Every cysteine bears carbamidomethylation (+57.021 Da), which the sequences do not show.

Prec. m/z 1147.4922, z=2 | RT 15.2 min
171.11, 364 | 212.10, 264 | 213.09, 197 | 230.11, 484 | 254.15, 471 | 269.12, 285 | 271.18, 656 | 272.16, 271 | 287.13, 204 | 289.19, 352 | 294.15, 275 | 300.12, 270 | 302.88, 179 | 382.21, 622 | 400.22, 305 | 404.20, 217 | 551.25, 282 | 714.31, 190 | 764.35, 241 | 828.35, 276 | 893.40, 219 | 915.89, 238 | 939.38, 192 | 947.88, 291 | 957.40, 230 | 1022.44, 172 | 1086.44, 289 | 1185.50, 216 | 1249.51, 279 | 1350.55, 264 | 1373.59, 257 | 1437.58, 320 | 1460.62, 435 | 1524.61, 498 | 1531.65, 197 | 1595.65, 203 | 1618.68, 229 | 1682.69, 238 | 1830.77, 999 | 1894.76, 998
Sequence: LGTQPDSASSTYQ(+0.98)ENYEQM(+15.99)K, probability 99%
Precursor mass error: +0.3 ppm
Backbone bonds with an ion: 15 of 19
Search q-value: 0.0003
Species: Mus musculus
Neutral mass: 2292.970 Da
Order not fixed by the main ion series: L1-G2, P5-D6, E17-Q18, M19-K20
Fragment matches: y2 at 294.15, y4 at 551.25, y5 at 714.31, y6 at 828.35, y7 at 957.40, y8 at 1086.44, y9 at 1249.51, y10 at 1350.55, y11 at 1437.58, y12 at 1524.61, y13 at 1595.65, y14 at 1682.69, y16 at 1894.76, y16++ at 947.88, b2 at 171.11, b3 at 272.16, b4 at 400.22, y3-H2O at 404.20, y6-CH4SO at 764.35, y7-CH4SO at 893.40, y7-H2O at 939.38, y8-CH4SO at 1022.44, y9-CH4SO at 1185.50, y11-CH4SO at 1373.59, y12-CH4SO at 1460.62, y13-CH4SO at 1531.65, y14-CH4SO at 1618.68, y16-CH4SO at 1830.77, y16-CH4SO++ at 915.89, b3-H2O at 254.15, b4-H2O at 382.21, int TQ-H2O at 212.10, int PD at 213.09, int TQ at 230.11, int GTQ-H2O at 269.12, int GTQ at 287.13, int PDS at 300.12

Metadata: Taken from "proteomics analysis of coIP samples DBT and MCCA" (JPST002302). The sample material stems from Mus musculus. The proteins had been digested by trypsin. The mass spectrometer used was Q Exactive, with HCD as the fragmentation method.